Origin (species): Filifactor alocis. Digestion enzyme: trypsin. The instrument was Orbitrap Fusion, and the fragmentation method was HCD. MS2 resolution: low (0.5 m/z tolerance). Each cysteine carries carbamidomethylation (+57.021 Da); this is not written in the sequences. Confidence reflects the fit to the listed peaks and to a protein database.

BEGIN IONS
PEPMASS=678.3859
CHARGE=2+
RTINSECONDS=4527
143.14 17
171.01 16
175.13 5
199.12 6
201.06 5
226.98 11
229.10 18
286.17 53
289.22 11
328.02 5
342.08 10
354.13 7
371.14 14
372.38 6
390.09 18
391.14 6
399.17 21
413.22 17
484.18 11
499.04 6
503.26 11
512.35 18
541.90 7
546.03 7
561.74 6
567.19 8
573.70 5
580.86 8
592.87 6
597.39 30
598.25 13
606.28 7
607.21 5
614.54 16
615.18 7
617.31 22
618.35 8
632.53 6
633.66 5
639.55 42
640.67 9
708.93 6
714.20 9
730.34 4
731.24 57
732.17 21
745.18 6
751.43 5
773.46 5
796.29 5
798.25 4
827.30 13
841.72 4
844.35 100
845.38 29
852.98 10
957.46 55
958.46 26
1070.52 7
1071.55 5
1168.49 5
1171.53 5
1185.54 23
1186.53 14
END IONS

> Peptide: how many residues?
Its length is 12 residues.

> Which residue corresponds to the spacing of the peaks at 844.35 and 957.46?
Gap of 113.11 observed, consistent with residue mass 113.08 for leucine or isoleucine (L/I).

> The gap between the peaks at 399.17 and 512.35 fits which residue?
The residue matching the gap of 113.18 is leucine or isoleucine (L/I), residue mass 113.08.

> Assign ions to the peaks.
175.13,y1
289.22,y2
390.09,y3
503.26,y4
617.31,y5
731.24,y6
844.35,y7
957.46,y8
1070.52,y9
1185.54,y10
171.01,b2
286.17,b3
399.17,b4
512.35,b5
714.20,y6-NH3
827.30,y7-NH3
1168.49,y10-NH3
143.14,a2
371.14,a4
484.18,a5
391.14,y3 iso1
618.35,y5 iso1
732.17,y6 iso1
845.38,y7 iso1
958.46,y8 iso1
1071.55,y9 iso1
1186.53,y10 iso1

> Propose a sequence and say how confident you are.
AVDLLLNNITNR
Conf.: confident, 99%
Other contenders: none